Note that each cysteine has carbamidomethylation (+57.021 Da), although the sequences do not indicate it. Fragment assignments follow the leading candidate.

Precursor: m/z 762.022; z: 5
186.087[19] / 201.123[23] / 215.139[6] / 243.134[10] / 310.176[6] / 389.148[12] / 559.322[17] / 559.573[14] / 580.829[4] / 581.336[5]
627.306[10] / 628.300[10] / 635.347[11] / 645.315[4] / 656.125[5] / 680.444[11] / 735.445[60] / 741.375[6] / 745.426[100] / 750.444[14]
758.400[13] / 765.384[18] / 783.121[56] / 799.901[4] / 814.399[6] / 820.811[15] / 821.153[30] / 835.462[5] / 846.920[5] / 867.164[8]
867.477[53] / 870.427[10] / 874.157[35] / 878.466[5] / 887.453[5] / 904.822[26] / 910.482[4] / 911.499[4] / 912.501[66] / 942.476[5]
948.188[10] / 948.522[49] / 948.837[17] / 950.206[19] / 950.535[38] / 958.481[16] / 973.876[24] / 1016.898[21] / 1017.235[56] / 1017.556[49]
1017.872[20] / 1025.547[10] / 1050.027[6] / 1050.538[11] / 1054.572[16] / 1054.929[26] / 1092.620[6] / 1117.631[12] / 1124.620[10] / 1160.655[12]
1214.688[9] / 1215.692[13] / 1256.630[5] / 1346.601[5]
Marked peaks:
310.176,y2 +YK
735.445,y12++
1117.631,y19++
745.426,y19+++
783.121,y20+++ +L
820.811,y21+++ +I
874.157,y22+++ +C
912.501,y23+++ +D
950.206,y24+++ +L
973.876,y25+++ +A
1016.898,y26+++ +E
1054.572,y27+++ +L
186.087,b2 +NA
645.315,b7
758.400,b8 +L
887.453,b9 +E
958.481,b10 +A
627.306,b7-H2O
628.300,b7-NH3
741.375,b8-NH3
870.427,b9-NH3
215.139,int TL
243.134,int LE
389.148,int LDC
821.153,y21+++ iso1
950.535,y24+++ iso1
1017.235,y26+++ iso1
Interpretation: NASGTTLLEALDCILPPTRPTDKPLRLPLQDVYK [very likely, 90%]
Molecular formula: C169H281N45O52S
Intensity explained: 57%
Backbone bonds with an ion: 12 of 33

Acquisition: Taxonomy: Homo sapiens. Sample details: run type: fraction series; material: cell lysate tryptic digest; method: 2D SCX-RP UHPLC-MS/MS, long gradients; fraction: SCX 500 mM salt step. The method of fragmentation was HCD.